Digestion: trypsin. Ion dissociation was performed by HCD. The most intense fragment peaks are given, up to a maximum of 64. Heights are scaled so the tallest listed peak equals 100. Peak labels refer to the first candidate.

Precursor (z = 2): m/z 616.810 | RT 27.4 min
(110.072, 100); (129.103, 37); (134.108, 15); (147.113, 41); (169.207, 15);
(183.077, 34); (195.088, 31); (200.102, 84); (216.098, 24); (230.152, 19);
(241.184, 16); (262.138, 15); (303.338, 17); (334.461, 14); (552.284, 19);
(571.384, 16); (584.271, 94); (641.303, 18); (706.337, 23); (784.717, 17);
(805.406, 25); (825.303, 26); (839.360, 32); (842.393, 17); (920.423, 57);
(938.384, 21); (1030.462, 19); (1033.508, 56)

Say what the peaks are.
b2: 200.102
y8: 920.423
y9: 1033.508
y1: 147.113
y1-18: 129.103
b2-17: 183.077
y7: 805.406
y6: 706.337
y2: 262.138

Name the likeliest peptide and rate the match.
AQLDVSNDKDK, probability 99%

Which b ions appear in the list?
b2.

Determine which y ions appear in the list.
y1, y2, y6, y7, y8 and y9.